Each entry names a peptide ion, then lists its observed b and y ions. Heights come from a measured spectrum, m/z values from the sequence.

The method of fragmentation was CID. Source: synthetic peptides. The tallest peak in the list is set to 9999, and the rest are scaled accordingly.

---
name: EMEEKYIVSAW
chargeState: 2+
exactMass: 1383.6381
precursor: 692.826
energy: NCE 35
moz: [1255.603, 1180.555, 1124.562, 1109.518, 1022.486, 995.520, 923.418, 866.477, 810.334, 738.382, 647.271, 628.305, 590.781, 575.319, 562.785, 555.263, 519.176, 511.747, 498.263, 462.235, 433.742, 390.133, 363.166, 324.139, 276.134, 261.090, 205.097]
y: [118, 7060, 706, 1294, 4235, 471, 1882, 706, 588, 1294, 941, 588, 9999, 1059, 235, 823, 471, 471, 235, 2470, 118, 235, 2470, 235, 1529, 235, 2824]
label: ["y10", "b10", "y9", "b9", "b8", "y8", "b7", "y7", "b6", "y6", "b5", "y10^2+", "b10^2+", "y5", "y9^2+", "b9^2+", "b4", "b8^2+", "y8^2+", "y4", "y7^2+", "b3", "y3", "b5^2+", "y2", "b2", "y1"]

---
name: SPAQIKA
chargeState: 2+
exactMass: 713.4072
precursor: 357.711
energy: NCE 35
moz: [627.382, 625.367, 530.330, 497.272, 459.293, 384.188, 331.234, 314.195, 313.187, 265.668, 256.129, 218.150, 185.092]
y: [600, 1400, 5600, 2900, 1500, 1000, 2099, 9999, 3100, 1100, 1200, 1500, 2400]
label: ["y6", "b6", "y5", "b5", "y4", "b4", "y3", "y6^2+", "b6^2+", "y5^2+", "b3", "y2", "b2"]

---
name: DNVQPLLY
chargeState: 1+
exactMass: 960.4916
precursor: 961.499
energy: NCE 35
moz: [780.425, 732.429, 667.341, 633.361, 554.257, 505.302, 457.204, 295.165]
y: [9999, 200, 1500, 1000, 100, 5898, 300, 200]
label: ["b7", "y6", "b6", "y5", "b5", "y4", "b4", "y2"]

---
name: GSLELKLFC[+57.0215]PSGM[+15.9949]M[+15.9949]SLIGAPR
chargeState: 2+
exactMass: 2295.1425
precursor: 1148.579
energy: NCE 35
moz: [1896.927, 1670.759, 1668.791, 1555.707, 1408.638, 1248.608, 1064.523, 1048.550, 955.488, 898.946, 888.519, 860.466, 741.451, 713.430, 628.366, 626.398, 513.314, 500.271, 400.230]
y: [1666, 833, 4167, 7499, 8334, 9999, 833, 8334, 2500, 2500, 7499, 833, 5834, 1666, 833, 833, 833, 1666, 1666]
label: ["b17", "b15", "y15", "y14", "y13", "y12", "y10", "b9", "y17^2+", "y16^2+", "b8", "y8", "b7", "y7", "b6", "y6", "y5", "b5", "y4"]

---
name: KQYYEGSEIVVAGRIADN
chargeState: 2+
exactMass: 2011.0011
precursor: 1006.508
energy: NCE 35
moz: [1755.855, 1592.792, 1429.728, 1424.706, 1367.684, 1300.686, 1296.647, 1243.664, 1197.579, 1156.632, 1098.510, 1027.589, 985.426, 942.460, 940.481, 914.505, 882.968, 878.431, 856.384, 847.449, 815.437, 796.899, 790.907, 769.352, 716.369, 712.330, 684.346, 645.331, 599.293, 583.287, 578.820, 514.298, 420.224]
y: [800, 800, 600, 100, 700, 1300, 1200, 300, 1000, 400, 700, 700, 500, 9999, 5097, 1400, 1100, 400, 700, 700, 1600, 100, 600, 200, 1500, 2500, 400, 900, 700, 400, 200, 200, 100]
label: ["y16", "y15", "y14", "b13", "b12", "y13", "b11", "y12", "b10", "y11", "b9", "y10", "b8", "y17^2+", "b17^2+", "y9", "b16^2+", "y16^2+", "b7", "b15^2+", "y8", "y15^2+", "b14^2+", "b6", "y7", "b5", "b12^2+", "y6", "b10^2+", "b4", "y11^2+", "y10^2+", "b3"]

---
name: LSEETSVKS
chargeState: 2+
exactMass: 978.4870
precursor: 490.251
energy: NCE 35
moz: [874.452, 866.410, 779.378, 746.357, 650.336, 647.288, 560.256, 521.293, 459.209, 437.729, 433.709, 420.245, 390.193, 333.213, 330.166, 325.671, 234.145, 201.123]
y: [1186, 3559, 9999, 4406, 3051, 508, 1017, 3051, 3220, 4914, 1017, 1864, 2541, 678, 678, 339, 2881, 3559]
label: ["b8", "y8", "y7", "b7", "y6", "b6", "b5", "y5", "b4", "b8^2+", "y8^2+", "y4", "y7^2+", "y3", "b3", "y6^2+", "y2", "b2"]

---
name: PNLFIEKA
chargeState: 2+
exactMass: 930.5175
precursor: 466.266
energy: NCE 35
moz: [842.477, 834.472, 720.429, 714.382, 607.345, 585.340, 472.255, 460.277, 421.742, 347.193, 325.187, 218.150, 212.103]
y: [600, 3999, 8900, 5600, 9999, 2700, 1700, 4099, 500, 2900, 6401, 3100, 9501]
label: ["b7", "y7", "y6", "b6", "y5", "b5", "b4", "y4", "b7^2+", "y3", "b3", "y2", "b2"]